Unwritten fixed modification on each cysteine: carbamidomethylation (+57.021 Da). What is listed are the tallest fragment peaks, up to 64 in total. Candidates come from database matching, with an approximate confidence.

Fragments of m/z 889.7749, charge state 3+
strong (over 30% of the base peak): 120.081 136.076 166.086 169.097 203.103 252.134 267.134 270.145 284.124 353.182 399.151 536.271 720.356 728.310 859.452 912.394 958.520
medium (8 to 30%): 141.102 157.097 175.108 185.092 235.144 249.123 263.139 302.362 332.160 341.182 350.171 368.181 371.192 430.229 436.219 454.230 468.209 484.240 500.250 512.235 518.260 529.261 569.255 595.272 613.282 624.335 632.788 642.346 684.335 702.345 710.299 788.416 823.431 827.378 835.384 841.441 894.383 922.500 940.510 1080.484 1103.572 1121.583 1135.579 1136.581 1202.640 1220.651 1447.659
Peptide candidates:
  TGSITSIQAVYVPADDLTDPSPATTF (confidence 90%)
Modified residues: none
Molecular formula: C118H183N27O43
Error: +2.5 ppm
Explained intensity: 77%
Observed mass: 2666.303 Da
Cleavage: one end was not made by the enzyme
Order not shown by the fragments: T1-Q8, P13-T18, P20-S21, P22-A23
Peaks accounted for: 120.08 (imm(F)), 136.08 (imm(Y)), 141.10 (internal PA-CO), 157.10 (internal PS-CO), 166.09 (y1+), 169.10 (internal PA), 175.11 (internal TT-CO), 185.09 (internal PS), 203.10 (internal TT), 235.14 (internal VY-CO), 249.12 (y2-H2O+), 252.13 (internal PAT-H2O), 263.14 (internal VY), 267.13 (y2+), 270.15 (internal PAT), 284.12 (internal PAD), 341.18 (b4-H2O+), 350.17 (y3-H2O+), 353.18 (internal PSPA), 368.18 (y3+), 371.19 (internal PATT), 399.15 (internal PADD), 430.23 (internal TSIQ), 454.23 (internal PSPAT), 512.24 (internal PADDL), 518.26 (y5-H2O+), 529.26 (b6-H2O+), 536.27 (y5+), 613.28 (internal PADDLT), 642.35 (b7-H2O+), 702.35 (y7-H2O+), 720.36 (y7+), 788.42 (b8+), 835.38 (y8+), 841.44 (b9-H2O+), 859.45 (b9+), 940.51 (b10-H2O+), 958.52 (b10+), 1103.57 (b11-H2O+), 1121.58 (b11+), 1202.64 (b12-H2O+), 1220.65 (b12+), 1447.66 (y14+)

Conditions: Sample species: Legionella pneumophila. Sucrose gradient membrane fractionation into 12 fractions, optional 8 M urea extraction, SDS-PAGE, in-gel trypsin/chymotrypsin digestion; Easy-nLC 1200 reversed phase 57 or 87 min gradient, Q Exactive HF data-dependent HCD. Protein digestion was performed with trypsin. Ion dissociation was performed by HCD.